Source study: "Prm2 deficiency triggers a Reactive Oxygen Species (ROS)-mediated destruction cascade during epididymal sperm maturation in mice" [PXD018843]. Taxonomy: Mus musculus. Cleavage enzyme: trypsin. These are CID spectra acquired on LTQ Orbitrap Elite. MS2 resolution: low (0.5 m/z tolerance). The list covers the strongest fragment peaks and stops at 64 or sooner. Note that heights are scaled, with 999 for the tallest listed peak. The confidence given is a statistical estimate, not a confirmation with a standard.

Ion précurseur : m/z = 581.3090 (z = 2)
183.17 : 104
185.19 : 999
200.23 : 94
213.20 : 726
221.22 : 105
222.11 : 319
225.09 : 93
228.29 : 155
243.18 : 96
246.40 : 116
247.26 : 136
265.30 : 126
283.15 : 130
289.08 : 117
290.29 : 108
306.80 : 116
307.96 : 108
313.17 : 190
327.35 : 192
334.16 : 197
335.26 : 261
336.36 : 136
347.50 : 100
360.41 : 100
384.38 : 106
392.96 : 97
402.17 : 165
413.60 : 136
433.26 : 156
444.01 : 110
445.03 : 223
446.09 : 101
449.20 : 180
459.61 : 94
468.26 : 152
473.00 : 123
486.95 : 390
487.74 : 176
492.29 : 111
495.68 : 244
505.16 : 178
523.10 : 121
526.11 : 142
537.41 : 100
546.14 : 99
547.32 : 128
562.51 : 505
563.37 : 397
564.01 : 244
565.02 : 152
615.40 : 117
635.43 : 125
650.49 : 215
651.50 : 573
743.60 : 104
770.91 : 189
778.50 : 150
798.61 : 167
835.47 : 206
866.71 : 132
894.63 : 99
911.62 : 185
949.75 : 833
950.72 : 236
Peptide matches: {"VLNGQSSELSK": "secure, 99%"}
Elemental formula: C48H84N14O19
Monoisotopic mass: 1160.6037 Da
Mass error: -0.2 ppm
Intensity explained: 34%
Cleavages seen: 6 of 10
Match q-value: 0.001
Protein's organism: Mus musculus
Stretches of unproven order: V1-L2, S7-E8, L9-K11
What each peak is:
mz,ion
185.19,a(2)
213.20,b(2)
327.35,b(3)
347.50,y(3)
384.38,b(4)
563.37,y(5)
650.49,y(6)
778.50,y(7)
835.47,y(8)
911.62,b(9)-NH3
949.75,y(9)
950.72,y(9) 13C